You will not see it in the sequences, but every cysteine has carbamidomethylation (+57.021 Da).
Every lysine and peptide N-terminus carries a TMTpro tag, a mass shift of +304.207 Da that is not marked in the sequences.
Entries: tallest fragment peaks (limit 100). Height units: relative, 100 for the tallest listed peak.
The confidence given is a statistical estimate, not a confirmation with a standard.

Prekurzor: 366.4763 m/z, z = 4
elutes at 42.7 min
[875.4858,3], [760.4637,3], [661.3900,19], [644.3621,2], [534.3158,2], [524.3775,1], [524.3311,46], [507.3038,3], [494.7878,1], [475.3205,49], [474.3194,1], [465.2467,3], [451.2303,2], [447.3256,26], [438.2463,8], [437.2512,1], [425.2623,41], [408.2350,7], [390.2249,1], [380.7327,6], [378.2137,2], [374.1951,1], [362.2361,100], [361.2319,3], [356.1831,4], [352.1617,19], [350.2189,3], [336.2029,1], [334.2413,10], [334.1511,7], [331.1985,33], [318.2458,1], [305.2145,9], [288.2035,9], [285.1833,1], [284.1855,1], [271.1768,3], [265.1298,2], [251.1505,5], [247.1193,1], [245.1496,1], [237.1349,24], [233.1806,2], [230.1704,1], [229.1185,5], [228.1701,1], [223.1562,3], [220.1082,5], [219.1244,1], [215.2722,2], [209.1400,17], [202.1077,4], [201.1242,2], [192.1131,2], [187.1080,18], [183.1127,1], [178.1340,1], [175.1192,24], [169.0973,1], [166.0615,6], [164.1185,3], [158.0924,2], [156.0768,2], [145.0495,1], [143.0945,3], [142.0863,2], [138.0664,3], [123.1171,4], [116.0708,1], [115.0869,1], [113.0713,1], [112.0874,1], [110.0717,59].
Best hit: GLIDVHVHLR, 99%
PTMs: only the fixed ones
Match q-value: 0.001
Precursor neutral mass: 1461.876 Da
Specificity: one end was not made by the enzyme
Order taken from the database: none
Fragment annotation:
b1	362.2361
immonium H	110.0717
b2	475.3205
y4	524.3311
y3	425.2623
y5²⁺	331.1985
a2	447.3256
y1	175.1192
int VH	237.1349
y5	661.3900
int DVH	352.1617
int VH-CO	209.1400
a1	334.2413
y2	288.2035
intact tag	305.2145
y7²⁺	438.2463
y3-NH3	408.2350
y6²⁺	380.7327
int ID	229.1185
int HL	251.1505
y2-NH3	271.1768
int HL-CO	223.1562
y7	875.4858
y4-NH3	507.3038
int IDVH	465.2467
y6	760.4637
int VHL	350.2189
int ID-CO	201.1242
int DVHV	451.2303
y1-NH3	158.0924
y5-NH3	644.3621
int VHV	336.2029
immonium R-NH3	112.0874
y8²⁺	494.7878
int HVH	374.1951

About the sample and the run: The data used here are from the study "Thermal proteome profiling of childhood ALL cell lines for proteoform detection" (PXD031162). The material is from Homo sapiens. Recorded for this sample: material: cells; health: childhood B cell precursor acute lymphoblastic leukemia; extract: soluble protein after heat treatment; fraction: 55. The protease here was trypsin. Instrument: Q Exactive HF, HCD.